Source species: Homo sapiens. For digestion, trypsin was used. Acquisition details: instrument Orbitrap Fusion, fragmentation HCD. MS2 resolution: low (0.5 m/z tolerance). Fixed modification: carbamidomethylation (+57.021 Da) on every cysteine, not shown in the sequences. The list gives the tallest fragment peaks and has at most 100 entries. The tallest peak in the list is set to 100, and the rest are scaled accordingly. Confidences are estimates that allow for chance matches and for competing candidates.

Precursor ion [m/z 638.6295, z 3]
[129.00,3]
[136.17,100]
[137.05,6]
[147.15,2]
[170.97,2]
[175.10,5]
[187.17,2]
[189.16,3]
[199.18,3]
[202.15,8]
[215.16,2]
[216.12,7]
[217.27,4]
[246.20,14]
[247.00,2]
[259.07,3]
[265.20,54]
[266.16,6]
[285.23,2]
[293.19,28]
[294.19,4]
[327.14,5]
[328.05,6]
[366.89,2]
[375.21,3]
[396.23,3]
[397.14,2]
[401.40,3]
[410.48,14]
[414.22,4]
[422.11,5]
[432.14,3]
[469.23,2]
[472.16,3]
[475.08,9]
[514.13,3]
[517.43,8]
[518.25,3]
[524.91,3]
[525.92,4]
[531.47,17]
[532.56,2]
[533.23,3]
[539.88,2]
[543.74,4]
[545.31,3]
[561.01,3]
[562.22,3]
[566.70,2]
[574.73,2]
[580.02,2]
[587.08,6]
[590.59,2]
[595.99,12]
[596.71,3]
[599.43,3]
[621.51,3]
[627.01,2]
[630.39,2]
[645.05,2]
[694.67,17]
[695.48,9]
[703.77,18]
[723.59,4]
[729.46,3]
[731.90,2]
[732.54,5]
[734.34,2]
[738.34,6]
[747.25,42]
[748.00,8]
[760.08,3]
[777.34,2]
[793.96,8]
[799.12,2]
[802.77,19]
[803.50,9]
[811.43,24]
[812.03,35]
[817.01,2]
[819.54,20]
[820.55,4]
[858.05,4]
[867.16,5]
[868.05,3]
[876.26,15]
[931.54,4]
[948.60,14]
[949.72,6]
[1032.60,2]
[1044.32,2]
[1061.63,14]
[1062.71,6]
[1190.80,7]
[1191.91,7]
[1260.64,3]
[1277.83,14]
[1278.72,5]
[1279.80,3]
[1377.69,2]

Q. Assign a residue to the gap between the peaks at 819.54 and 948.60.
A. The match is glutamate (E): gap 129.06, residue mass 129.04.

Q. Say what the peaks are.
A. 246.20 (y2 +AR); 375.21 (y3 +E); 517.43 (y4 +K[Methyl]); 732.54 (y6 +SQ); 819.54 (y7 +S); 410.48 (y7^2); 948.60 (y8 +E); 475.08 (y8^2); 1061.63 (y9 +L); 531.47 (y9^2); 1190.80 (y10 +E); 595.99 (y10^2); 1277.83 (y11 +S); 703.77 (y12^2 +Q); 747.25 (y13^2 +S); 811.43 (y14^2 +E); 876.26 (y15^2 +E); 293.19 (b2 +YE); 694.67 (y12-H2O^2); 802.77 (y14-H2O^2); 265.20 (a2); 136.17 (imm Y); 518.25 (y4 13C); 820.55 (y7 13C); 949.72 (y8 13C); 1062.71 (y9 13C); 1191.91 (y10 13C); 1278.72 (y11 13C)

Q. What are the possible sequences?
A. YEESQSELESSQK[Methyl]EAR
How sure: 90%
Not ruled out: none